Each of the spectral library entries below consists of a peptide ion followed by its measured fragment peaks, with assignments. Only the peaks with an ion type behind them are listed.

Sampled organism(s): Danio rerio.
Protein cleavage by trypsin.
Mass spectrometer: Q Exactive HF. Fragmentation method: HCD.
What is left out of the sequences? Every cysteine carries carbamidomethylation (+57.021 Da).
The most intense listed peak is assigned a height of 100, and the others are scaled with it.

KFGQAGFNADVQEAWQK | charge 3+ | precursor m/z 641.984
[120.081] 100 immonium F;
[129.103] 67 y1-18;
[130.087] 16 y1-17;
[147.113] 38 y1;
[159.092] 26 immonium W;
[186.088] 15 internal-GQ;
[228.135] 13 internal-VQ;
[257.161] 19 y2-18;
[258.146] 16 y2-17;
[275.173] 23 y2;
[276.171] 10 b2;
[386.192] 17 y6-18(2+);
[461.255] 32 b4;
[532.290] 51 b5;
[661.332] 53 y5;
[736.379] 22 b7;
[771.383] 15 y6-18;
[772.367] 43 y6-17;
[789.392] 59 y6;
[850.422] 28 b8;
[888.461] 30 y7;
[921.460] 12 b9;
[1003.487] 29 y8;
[1036.487] 72 b10;
[1074.519] 11 y9
Match probability: 99%